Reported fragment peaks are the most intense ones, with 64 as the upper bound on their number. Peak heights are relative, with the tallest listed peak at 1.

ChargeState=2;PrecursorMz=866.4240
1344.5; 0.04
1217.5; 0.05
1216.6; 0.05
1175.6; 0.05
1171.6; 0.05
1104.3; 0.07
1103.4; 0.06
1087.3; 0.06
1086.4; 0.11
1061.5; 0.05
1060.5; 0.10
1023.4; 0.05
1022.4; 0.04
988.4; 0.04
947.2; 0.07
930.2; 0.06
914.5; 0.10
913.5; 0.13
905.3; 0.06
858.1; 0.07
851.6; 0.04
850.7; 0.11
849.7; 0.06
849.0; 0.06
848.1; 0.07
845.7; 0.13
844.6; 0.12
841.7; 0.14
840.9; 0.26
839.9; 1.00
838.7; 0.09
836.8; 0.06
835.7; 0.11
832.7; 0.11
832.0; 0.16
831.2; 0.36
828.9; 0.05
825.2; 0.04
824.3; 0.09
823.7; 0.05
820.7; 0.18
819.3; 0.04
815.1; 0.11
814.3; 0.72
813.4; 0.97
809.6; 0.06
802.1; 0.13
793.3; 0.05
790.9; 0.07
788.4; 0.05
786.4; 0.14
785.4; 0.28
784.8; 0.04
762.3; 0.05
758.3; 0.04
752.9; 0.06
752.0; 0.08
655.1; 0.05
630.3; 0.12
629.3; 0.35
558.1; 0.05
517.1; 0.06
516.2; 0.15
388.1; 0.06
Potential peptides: {"(+57.02)-GDVNDNFQGVLQNVR": "65%", "GD(+57.02)VNDNFQGVLQNVR": "10%", "GDVND(+57.02)NFQGVLQNVR": "5%"}
The doubt is over which residue is modified.
Fragment annotation, assuming the first:
* 388.1 = y3
* 516.2 = y4
* 517.1 = y4+i
* 558.1 = b5
* 629.3 = y5
* 630.3 = y5+i
* 752.0 = y13^2
* 785.4 = y7
* 786.4 = y7+i
* 819.3 = b7
* 913.5 = y8
* 930.2 = b8-17
* 947.2 = b8
* 1060.5 = y9
* 1061.5 = y9+i
* 1086.4 = b10-17
* 1087.3 = b10-17+i
* 1103.4 = b10
* 1216.6 = b11
* 1217.5 = b11+i
* 1344.5 = b12

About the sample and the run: The protease used was trypsin. Spectra were acquired by CID fragmentation. Low-resolution MS/MS; allow 0.5 m/z on fragment masses.